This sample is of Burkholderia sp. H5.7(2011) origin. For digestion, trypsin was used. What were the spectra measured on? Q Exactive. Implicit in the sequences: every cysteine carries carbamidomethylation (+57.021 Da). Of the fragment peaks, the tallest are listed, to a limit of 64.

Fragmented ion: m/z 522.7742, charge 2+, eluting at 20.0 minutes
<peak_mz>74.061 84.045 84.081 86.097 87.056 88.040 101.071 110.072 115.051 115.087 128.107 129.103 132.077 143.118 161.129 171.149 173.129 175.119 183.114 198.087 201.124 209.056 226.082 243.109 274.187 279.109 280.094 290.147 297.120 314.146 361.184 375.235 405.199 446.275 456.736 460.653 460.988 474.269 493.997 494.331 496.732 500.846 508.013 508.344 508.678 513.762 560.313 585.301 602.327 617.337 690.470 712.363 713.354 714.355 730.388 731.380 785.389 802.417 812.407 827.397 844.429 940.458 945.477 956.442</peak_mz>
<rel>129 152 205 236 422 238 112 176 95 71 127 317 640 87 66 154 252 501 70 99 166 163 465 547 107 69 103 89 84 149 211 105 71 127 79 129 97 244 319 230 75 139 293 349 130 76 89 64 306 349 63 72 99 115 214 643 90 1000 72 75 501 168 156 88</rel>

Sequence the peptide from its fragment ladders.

The neutral mass is 1043.534 Da for the 2+ precursor at m/z 522.7742.

From the C-terminus, the y series, with water plus one proton (19.018) as its origin:
y1 175.119: +156.101 = R
y2 290.147: +115.028 = D
y3 361.184: +71.037 = A
y4 474.269: +113.085 = L/I
y5 602.327: +128.058 = Q
y6 730.388: +128.061 = Q
y7 844.429: +114.041 = N
y8 945.477: +101.048 = T
The whole peptide (MH+) lies 99.06 above the last y ion, matching V

Calculated mass 1043.536 Da; matched peptide VTNQQLADR. The mass differences alone cannot distinguish L from I.

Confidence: 99%
Explained peaks: 175.12 = y1; 290.15 = y2; 361.18 = y3; 474.27 = y4; 602.33 = y5; 730.39 = y6; 844.43 = y7; 945.48 = y8; 201.12 = b2; 585.30 = y5-NH3; 713.35 = y6-NH3; 827.40 = y7-NH3; 183.11 = b2-H2O; 173.13 = a2; 74.06 = imm. T; 84.05 = imm. Q-NH3; 86.10 = imm. L/I; 87.06 = imm. N; 88.04 = imm. D; 101.07 = imm. Q